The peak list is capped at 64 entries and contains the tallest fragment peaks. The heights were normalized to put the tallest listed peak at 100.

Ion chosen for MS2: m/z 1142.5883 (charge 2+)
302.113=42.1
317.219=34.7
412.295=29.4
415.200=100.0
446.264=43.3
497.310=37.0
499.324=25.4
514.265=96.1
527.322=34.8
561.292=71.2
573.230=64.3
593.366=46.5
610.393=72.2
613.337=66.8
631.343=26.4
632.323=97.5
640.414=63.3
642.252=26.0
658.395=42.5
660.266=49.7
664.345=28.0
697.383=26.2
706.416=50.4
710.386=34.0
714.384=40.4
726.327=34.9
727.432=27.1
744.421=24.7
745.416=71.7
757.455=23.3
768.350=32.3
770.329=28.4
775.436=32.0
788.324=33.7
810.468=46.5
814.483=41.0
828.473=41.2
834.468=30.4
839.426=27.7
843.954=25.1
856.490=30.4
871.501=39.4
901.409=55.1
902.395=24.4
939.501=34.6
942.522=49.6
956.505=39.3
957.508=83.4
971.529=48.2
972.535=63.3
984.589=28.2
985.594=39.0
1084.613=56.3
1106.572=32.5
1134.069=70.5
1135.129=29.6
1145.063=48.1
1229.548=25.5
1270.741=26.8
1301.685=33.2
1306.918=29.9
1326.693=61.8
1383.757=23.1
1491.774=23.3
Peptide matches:
  (pyro)-QGFEQSQIDALLHQFEIGIK (good, 90%)
Modified residues: cyclisation to pyroglutamate on the N-terminus | Elemental formula: C104H158N26O32 | Matched intensity: 21% | Neutral mass: 2283.162 Da | Residues whose order the peaks leave open: Q1-Q5, D9-L11, F15-I17, G18-K20
Fragment ions:
- 1134.069: prec-NH3++
- 573.230: b5+
- 1084.613: y9+
- 901.409: b8+
- 706.416: y6+
- 660.266: b6+
- 971.529: y8+
- 317.219: y3+
- 788.324: b7+
- 834.468: y7+
- 412.295: y4-H2O+
- 642.252: b6-H2O+
- 1383.757: y12+
Further peaks fit a co-eluting peptide: AVLVNIFGGIVNC(cam)AIIANGIEK [z=2] - y4+ 446.264, b5+ 497.310, b6+ 610.393, y6+ 631.343, y7+ 744.421, b8+ 814.483, b9+ 871.501, b10+ 984.589, y12+ 1301.685

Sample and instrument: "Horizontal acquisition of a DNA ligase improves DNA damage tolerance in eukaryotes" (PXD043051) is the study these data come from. Taxonomy: Adineta vaga. Bdelloid rotifer Adineta vaga was exposed to X-ray radiation and its soluble proteome was compared with non-irradiated animals at several times after irradiation. The aim was to find proteins induced by ionizing radiation, such as a horizontally acquired DNA ligase. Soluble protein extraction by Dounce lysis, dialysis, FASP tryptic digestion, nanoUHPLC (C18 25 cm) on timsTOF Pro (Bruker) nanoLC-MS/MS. Sample details: material: whole animal soluble protein extract. Digestion was done with trypsin. Acquisition was done on timsTOF Pro.